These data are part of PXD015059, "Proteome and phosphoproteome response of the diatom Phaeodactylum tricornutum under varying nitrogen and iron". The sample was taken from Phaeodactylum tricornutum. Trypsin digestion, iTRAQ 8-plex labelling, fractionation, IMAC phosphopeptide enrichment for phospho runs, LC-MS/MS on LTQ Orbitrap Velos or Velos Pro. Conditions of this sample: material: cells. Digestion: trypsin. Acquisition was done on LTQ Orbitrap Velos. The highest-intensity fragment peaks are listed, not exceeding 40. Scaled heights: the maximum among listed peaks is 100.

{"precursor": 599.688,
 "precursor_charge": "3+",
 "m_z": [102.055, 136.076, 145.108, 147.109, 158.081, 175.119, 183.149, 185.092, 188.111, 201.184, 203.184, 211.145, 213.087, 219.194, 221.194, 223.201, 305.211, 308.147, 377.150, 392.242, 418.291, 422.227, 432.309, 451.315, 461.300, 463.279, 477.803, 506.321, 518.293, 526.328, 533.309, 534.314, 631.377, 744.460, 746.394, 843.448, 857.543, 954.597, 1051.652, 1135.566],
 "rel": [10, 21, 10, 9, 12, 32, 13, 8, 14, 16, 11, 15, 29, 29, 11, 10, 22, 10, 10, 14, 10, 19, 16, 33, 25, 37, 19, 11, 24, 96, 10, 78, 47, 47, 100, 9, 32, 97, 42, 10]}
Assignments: y1+ +R = 175.119, y4+ +TLE = 518.293, y6+ +IL = 744.460, y7+ +L = 857.543, y8+ +P = 954.597, y8++ = 477.803, y9+ +P = 1051.652, y9++ = 526.328, b1+ +[iTRAQ8plex]-S = 392.242, b2+ +A = 463.279, b3+ +A = 534.314, b4+ +P = 631.377, b5+ +D = 746.394, b6+ +P = 843.448, a3+ = 506.321, int(PL-CO) = 183.149, int(PD-CO) = 185.092, int(PL) = 211.145, int(PD) = 213.087, immonium E = 102.055, whole tag = 305.211
Peptide: [iTRAQ8plex]-SAAPDPPLILTLER (prob. 99%)
Mods: an iTRAQ 8-plex tag on the N-terminus; Formula: C74[13C]7H137N20[15N]O24; Bonds covered: 10 of 13; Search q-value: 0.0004; From protein: CRAL-TRIO domain-containing protein (PHATRDRAFT_44341, B7FTS0); Taxon: Phaeodactylum tricornutum; Neutral mass: 1796.042 Da; Residues the ladder does not order: T11-E13